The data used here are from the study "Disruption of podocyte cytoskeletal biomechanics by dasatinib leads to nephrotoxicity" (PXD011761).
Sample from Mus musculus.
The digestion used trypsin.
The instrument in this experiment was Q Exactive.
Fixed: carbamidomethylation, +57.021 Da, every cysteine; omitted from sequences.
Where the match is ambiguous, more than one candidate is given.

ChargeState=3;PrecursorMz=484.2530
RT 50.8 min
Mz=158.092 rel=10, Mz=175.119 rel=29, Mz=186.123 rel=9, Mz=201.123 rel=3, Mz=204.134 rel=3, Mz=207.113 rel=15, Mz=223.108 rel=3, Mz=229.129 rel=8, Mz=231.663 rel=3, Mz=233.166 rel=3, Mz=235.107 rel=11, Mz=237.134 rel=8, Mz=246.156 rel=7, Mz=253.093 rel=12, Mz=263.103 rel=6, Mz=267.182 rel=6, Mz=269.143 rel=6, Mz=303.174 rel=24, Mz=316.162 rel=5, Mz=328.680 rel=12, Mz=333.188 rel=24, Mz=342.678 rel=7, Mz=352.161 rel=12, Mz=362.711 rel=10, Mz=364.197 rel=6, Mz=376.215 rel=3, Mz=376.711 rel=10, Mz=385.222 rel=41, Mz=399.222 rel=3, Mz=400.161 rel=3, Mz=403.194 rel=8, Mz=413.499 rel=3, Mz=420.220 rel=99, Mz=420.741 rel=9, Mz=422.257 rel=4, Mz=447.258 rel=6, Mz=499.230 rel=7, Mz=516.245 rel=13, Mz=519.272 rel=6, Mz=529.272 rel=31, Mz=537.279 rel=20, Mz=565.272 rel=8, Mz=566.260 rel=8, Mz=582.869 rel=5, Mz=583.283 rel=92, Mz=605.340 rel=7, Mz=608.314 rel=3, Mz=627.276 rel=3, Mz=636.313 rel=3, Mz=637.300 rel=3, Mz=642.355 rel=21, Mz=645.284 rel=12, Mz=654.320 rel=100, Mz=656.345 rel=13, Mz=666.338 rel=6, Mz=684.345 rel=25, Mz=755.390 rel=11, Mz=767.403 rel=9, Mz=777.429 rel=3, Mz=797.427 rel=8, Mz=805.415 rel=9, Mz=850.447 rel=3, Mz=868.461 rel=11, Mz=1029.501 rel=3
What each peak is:
- 654.32: y6
- 420.22: y4
- 583.28: y5
- 175.12: y1
- 684.35: b6
- 333.19: y3
- 537.28: b5
- 207.11: int. AY-CO
- 253.09: int. HD
- 352.16: int. VHD
- 868.46: b8
- 235.11: int. AY
- 158.09: y1-NH3
- 767.40: y7
- 186.12: b2
- 403.19: y4-NH3
- 229.13: y2-NH3
- 566.26: y5-NH3
- 797.43: b7
- 237.13: int. VH
- 565.27: y5-H2O
- 246.16: y2
- 499.23: int. VHDF
- 342.68: b6++
- 269.14: b5++
- 267.18: b3-H2O
- 666.34: b6-H2O
- 263.10: int. DF
- 519.27: b5-H2O
- 316.16: y3-NH3
- 422.26: b4
- 637.30: y6-NH3
- 636.31: y6-H2O
- 850.45: b8-H2O
- 399.22: b7++
- 1029.50: y9
- 400.16: int. HDF
Plausible peptides:
1) GKVHDFIAYSSAR	almost certain, 99%
Elemental formula: C65H99N19O19; Cleavages seen: 10 of 12; Measured neutral mass: 1449.737 Da